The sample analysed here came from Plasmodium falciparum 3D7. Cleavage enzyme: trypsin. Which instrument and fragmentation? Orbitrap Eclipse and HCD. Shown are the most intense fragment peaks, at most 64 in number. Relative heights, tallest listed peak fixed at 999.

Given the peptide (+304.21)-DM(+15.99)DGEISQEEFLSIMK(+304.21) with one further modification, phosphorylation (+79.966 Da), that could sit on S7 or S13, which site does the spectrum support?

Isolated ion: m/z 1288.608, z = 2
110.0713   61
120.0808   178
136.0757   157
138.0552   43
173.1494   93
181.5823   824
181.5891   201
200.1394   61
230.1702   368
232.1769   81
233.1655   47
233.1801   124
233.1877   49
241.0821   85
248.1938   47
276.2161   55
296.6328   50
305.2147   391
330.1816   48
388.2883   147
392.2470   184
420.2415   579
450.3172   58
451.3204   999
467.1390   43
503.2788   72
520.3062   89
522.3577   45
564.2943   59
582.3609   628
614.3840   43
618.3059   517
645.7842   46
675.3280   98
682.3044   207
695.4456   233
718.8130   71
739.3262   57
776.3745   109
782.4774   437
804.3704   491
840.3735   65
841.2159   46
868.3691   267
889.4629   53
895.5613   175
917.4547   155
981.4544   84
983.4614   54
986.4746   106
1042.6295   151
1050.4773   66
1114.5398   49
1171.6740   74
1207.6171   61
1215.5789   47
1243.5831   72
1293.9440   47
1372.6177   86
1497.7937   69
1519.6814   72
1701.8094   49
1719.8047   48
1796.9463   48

The site that agrees with y4+ at 782.4774, y5+ at 895.5613 and y6+ at 1042.6295 is S7 and not S13. The modification is on S7: (+304.21)-DM(+15.99)DGEIS(+79.97)QEEFLSIMK(+304.21).

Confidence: confident, 99%
Peaks accounted for: 120.0808 = imm. F; 305.2147 = tag ion; 392.2470 = a1+; 420.2415 = b1+; 451.3204 = y1+; 503.2788 = b2-CH4SO+; 582.3609 = y2+; 618.3059 = b3-CH4SO+; 675.3280 = b4-CH4SO+; 682.3044 = b3+; 695.4456 = y3+; 739.3262 = b4+; 782.4774 = y4+; 804.3704 = b5-CH4SO+; 840.3735 = a5+; 868.3691 = b5+; 895.5613 = y5+; 917.4547 = b6-CH4SO+; 981.4544 = b6+; 1042.6295 = y6+; 1050.4773 = b7-H3PO4+; 1171.6740 = y7+; 1497.7937 = y10-H3PO4+; 1796.9463 = y13-H3PO4+